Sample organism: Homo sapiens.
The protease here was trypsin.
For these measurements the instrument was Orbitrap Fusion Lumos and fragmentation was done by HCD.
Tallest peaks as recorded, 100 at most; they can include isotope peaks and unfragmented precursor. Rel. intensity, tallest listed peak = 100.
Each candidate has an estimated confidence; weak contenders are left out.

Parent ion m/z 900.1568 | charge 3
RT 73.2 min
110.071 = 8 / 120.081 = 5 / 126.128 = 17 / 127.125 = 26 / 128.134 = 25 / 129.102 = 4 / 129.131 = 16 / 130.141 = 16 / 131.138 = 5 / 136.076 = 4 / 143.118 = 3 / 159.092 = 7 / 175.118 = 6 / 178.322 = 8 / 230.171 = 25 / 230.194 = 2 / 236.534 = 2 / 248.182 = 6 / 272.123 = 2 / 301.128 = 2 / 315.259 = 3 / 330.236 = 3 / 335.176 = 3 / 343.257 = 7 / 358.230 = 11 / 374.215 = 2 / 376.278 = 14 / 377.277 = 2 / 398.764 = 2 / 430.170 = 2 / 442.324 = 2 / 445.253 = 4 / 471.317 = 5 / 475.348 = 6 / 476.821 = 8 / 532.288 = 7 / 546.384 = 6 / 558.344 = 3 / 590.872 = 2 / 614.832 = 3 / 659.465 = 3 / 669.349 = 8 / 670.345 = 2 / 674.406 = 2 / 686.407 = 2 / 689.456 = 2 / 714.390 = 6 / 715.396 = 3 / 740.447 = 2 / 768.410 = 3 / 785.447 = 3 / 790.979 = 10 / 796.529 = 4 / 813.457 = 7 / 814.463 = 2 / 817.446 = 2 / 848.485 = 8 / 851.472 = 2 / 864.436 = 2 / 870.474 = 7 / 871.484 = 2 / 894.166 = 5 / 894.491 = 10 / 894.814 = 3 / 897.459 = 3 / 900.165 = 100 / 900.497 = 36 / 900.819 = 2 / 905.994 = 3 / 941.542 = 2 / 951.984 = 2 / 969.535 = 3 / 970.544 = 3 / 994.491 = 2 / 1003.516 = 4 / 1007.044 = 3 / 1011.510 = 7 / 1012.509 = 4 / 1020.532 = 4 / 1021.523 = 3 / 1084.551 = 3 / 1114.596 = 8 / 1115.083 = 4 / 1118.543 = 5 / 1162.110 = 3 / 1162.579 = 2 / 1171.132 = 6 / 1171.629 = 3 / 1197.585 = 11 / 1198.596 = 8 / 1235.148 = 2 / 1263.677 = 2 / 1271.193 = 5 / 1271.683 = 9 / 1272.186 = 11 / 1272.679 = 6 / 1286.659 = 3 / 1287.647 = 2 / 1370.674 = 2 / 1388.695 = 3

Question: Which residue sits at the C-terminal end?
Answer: The residue is lysine (K).

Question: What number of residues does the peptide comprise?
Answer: Its length is 20 residues.

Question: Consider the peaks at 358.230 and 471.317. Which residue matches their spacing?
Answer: The spacing of 113.087 matches leucine or isoleucine (L/I), whose residue mass is 113.084.

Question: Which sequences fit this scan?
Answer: [TMT6plex]-QISQMADDTVAELDRHLAVK[TMT6plex]
Conf.: firm, 99%

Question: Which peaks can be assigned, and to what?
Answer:
| m/z | ion |
|---|---|
| 110.071 | immonium H |
| 126.128 | reporter ion |
| 127.125 | reporter ion |
| 128.134 | reporter ion |
| 129.131 | reporter ion |
| 130.141 | reporter ion |
| 131.138 | reporter ion |
| 230.171 | whole tag |
| 330.236 | y4^2 |
| 358.230 | b1 |
| 376.278 | y1 |
| 377.277 | y1 isotope |
| 398.764 | y5^2 |
| 471.317 | b2 |
| 475.348 | y2 |
| 476.821 | y6^2 |
| 546.384 | y3 |
| 558.344 | b3 |
| 590.872 | y8^2 |
| 659.465 | y4 |
| 686.407 | b4 |
| 740.447 | y11^2 |
| 790.979 | y12^2 |
| 796.529 | y5 |
| 817.446 | b5 |
| 848.485 | y13^2 |
| 870.474 | b6-18 |
| 871.484 | b6-18 isotope |
| 894.166 | prec-18^3 |
| 894.491 | prec-17^3 |
| 900.165 | prec^3 |
| 900.497 | prec^3 isotope |
| 905.994 | y14^2 |
| 951.984 | b15^2 |
| 1003.516 | b7 |
| 1007.044 | y16^2 |
| 1011.510 | b16-18^2 |
| 1114.596 | y18^2 |
| 1118.543 | b8 |
| 1162.110 | b19^2 |
| 1171.132 | y19^2 |
| 1171.629 | y19^2 isotope |

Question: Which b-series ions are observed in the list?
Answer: b1, b2, b3, b4, b5, b7, b8, b15 and b19.

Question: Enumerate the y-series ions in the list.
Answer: y1, y2, y3, y4, y5, y6, y8, y11, y12, y13, y14, y16, y18 and y19.